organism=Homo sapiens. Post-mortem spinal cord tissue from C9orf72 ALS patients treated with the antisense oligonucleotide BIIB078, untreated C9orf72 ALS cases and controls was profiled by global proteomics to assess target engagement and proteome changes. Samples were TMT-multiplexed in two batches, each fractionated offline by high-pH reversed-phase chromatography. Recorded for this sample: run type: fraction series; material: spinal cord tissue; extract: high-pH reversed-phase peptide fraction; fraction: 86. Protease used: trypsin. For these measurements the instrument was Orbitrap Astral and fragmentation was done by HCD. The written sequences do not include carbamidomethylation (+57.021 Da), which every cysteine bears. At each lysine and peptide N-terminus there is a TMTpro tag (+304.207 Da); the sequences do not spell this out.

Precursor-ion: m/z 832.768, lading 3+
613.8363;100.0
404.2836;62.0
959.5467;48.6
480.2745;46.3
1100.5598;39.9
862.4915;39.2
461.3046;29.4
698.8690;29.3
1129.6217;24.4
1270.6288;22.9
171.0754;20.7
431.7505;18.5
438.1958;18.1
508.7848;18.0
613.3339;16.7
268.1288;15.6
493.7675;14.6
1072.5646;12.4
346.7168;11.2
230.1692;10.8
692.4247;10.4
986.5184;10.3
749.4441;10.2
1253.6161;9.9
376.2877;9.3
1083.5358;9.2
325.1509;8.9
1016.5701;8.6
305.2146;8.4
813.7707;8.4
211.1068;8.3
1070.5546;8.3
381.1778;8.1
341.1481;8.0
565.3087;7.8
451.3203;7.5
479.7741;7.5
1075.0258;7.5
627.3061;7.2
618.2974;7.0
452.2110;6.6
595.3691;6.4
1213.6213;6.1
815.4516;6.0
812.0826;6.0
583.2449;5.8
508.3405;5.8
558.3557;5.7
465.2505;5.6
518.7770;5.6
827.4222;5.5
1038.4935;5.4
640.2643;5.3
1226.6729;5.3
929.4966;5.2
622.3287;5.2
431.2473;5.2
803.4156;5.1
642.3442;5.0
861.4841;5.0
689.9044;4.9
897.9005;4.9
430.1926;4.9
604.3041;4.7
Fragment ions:
171.0754: internal-P[Oxidation]G
211.1068: internal-PP[Oxidation]
268.1288: internal-GPP[Oxidation]
305.2146: tag ion
325.1509: internal-GPP[Oxidation]G
346.7168: y4^2+
376.2877: a1
381.1778: internal-P[Oxidation]GPP[Oxidation]
404.2836: b1
431.7505: y6^2+
438.1958: internal-P[Oxidation]GPP[Oxidation]G
451.3203: y1
452.2110: internal-PP[Oxidation]GPS
461.3046: b2
480.2745: y7^2+
508.3405: y2
508.7848: y8^2+
558.3557: b3
565.3087: y9^2+
595.3691: y3
613.8363: y10^2+
642.3442: y11^2+
692.4247: y4
698.8690: y12^2+
749.4441: y5
815.4516: b6
862.4915: y6
929.4966: b7
959.5467: y7
986.5184: b8
1016.5701: y8
1038.4935: y20-17^2+
1072.5646: a9
1083.5358: b9-17
1100.5598: b9
1129.6217: y9
1213.6213: b10
1226.6729: y10
1253.6161: b11-17
1270.6288: b11
Top hit: VGPP[Oxidation]GSNGNP[Oxidation]GPP[Oxidation]GPP[Oxidation]GPSGK (70%)